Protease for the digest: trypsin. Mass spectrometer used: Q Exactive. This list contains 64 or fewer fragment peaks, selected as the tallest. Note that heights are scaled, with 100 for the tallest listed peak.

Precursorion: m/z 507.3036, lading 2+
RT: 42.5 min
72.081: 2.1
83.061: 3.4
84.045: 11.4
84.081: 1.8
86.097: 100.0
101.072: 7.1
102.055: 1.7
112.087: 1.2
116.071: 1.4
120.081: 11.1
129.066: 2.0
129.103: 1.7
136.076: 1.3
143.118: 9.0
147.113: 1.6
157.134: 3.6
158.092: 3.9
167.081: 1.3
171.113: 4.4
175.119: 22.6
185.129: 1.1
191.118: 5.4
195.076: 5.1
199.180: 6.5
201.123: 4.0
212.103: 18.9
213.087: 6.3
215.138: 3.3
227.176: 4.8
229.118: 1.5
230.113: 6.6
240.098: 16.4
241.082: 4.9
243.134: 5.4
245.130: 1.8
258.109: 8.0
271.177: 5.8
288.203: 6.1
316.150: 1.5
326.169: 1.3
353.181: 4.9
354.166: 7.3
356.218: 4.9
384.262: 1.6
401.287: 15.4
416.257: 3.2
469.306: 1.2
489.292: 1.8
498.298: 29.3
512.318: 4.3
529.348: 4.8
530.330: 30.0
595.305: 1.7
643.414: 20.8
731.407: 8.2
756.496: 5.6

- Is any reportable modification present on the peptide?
  No reportable modification.

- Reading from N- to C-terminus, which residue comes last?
  R (arginine).

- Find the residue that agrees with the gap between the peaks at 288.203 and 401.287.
  The gap amounts to 113.084; the matching residue is leucine or isoleucine (L/I) at residue mass 113.084.

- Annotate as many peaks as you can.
  imm. E-H2O at 84.05; imm. L/I at 86.10; a1 at 101.07; imm. E at 102.06; imm. R-NH3 at 112.09; y1-NH3 at 158.09; y1 at 175.12; int(LL-CO) at 199.18; int(EL-CO) at 215.14; int(LL) at 227.18; a2 at 230.11; b2-H2O at 240.10; b2-NH3 at 241.08; int(EL) at 243.13; b2 at 258.11; y2-NH3 at 271.18; y2 at 288.20; b3-H2O at 353.18; b3-NH3 at 354.17; int(ELL) at 356.22; y3-NH3 at 384.26; y3 at 401.29; int(LLEL) at 469.31; p-H2O++ at 498.30; y4-H2O at 512.32; y4 at 530.33; b5-H2O at 595.31; y5 at 643.41; y6 at 756.50

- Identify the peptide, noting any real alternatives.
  {"QELLELLR": "99%"}

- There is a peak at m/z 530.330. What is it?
  For m/z 530.330, the assignment is y4: the last 4 residues (ELLR), charge 1+.